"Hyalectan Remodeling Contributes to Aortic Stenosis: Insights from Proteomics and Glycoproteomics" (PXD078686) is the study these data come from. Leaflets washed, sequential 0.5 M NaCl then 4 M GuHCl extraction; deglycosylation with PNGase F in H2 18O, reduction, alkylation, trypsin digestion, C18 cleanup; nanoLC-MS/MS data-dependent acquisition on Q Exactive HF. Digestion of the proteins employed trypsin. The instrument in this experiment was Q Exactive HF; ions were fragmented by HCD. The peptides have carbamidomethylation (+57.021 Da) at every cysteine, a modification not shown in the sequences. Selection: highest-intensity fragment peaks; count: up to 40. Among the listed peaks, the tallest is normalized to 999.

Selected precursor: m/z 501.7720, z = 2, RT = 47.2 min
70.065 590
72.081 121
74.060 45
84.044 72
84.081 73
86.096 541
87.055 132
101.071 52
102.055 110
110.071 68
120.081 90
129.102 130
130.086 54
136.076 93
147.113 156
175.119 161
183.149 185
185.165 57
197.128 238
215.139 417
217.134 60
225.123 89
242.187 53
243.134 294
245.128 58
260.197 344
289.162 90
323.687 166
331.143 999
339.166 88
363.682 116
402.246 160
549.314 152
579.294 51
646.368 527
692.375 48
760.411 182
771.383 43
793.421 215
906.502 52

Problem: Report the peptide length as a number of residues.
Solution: 8 residues long.

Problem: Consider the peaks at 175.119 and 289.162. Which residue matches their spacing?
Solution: The step is 114.043; asparagine (N) has residue mass 114.043 and matches it.

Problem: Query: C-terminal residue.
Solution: R = arginine.

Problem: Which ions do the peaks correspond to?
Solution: immonium P at 70.065, immonium E-H2O at 84.044, immonium L/I at 86.096, immonium N at 87.055, a1 at 102.055, immonium F at 120.081, y1 at 175.119, a2 at 215.139, internal PF-CO at 217.134, b2-H2O at 225.123, b2 at 243.134, internal PF at 245.128, y2 at 289.162, y5^2 at 323.687, b3-H2O at 339.166, y3 at 402.246, y4 at 549.314, y5 at 646.368, y6 at 760.411

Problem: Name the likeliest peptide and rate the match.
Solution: ELNPFINR, probability 99%

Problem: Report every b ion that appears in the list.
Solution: b2.